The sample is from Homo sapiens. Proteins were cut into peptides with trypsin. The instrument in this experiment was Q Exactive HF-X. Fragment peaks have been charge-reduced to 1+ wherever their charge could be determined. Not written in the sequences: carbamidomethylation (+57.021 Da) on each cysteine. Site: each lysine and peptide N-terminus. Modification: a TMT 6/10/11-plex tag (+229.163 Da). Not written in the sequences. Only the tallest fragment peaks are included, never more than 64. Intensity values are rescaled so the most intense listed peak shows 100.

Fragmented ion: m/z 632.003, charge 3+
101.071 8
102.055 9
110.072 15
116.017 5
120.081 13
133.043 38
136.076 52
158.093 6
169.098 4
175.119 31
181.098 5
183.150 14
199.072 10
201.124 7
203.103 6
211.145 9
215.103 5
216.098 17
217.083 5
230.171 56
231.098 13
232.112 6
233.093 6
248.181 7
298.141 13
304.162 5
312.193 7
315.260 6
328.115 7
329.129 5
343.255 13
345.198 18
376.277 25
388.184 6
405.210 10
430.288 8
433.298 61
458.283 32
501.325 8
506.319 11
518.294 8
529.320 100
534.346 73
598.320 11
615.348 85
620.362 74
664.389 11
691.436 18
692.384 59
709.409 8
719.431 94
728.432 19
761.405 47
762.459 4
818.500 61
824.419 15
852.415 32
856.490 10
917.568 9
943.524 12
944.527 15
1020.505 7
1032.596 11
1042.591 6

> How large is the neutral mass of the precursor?
Evaluating 3 × (m/z − 1.00728) gives 1892.987 Da.

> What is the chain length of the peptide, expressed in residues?
14 amino acid residues.

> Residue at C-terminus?
That is arginine (R).

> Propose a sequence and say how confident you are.
DLAYCVSQLPLTER
P(correct): 0.99

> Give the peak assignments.
529.320 b3; 615.348 y5; 692.384 b4; 230.171 intact tag; 136.076 imm Y; 133.043 imm C(cam); 458.283 b2; 852.415 b5; 175.119 y1; 728.432 y6; 345.198 b1; 824.419 a5; 943.524 y8; 598.320 y5-NH3; 664.389 a4; 405.210 y3; 856.490 y7; 102.055 imm E; 430.288 a2; 101.071 imm Q; 518.294 y4; 501.325 a3; 312.193 int. PLT; 1020.505 b7-H2O; 388.184 y3-NH3; 1042.591 y9; 158.093 y1-NH3; 304.162 y2

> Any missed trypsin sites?
No.

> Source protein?
Condensin complex subunit 1 (NCAPD2, Q15021), residues 1225 to 1238.

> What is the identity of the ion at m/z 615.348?
The peak at m/z 615.348 is y5: the last 5 residues (PLTER), charge 1+.

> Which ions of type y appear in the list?
y1, y2, y3, y4, y5, y6, y7, y8 and y9.